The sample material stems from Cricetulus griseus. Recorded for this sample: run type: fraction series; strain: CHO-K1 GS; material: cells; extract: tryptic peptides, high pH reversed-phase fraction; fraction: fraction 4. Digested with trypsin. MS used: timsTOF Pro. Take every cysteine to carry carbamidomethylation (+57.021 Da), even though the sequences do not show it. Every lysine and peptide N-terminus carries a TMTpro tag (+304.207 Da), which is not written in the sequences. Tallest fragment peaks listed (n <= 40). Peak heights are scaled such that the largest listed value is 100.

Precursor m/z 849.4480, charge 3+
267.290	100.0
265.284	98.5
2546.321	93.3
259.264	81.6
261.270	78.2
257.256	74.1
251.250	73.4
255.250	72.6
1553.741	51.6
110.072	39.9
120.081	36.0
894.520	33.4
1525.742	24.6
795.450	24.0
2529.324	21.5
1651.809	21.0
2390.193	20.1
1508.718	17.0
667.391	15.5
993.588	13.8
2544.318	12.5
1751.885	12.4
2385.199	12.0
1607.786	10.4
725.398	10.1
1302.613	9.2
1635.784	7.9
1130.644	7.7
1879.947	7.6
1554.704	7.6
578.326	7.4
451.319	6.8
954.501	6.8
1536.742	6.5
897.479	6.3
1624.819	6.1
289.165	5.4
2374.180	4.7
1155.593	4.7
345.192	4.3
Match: AAMFTAGSNFNHVVQSEK
Confidence: 99%
Mods: only the fixed ones
Formula: C100[13C]14H178N26[15N]4O33S
Identified fragments:
ion	m/z
Imm-H	110.072
Imm-F	120.081
y1	451.319
b3	578.326
y3	667.391
b4	725.398
y4	795.450
y5	894.520
b6	897.479
b7	954.501
y6	993.588
y7	1130.644
a12	1525.742
b12	1553.741
b13-17	1635.784
b14	1751.885
b15	1879.947
p	2546.321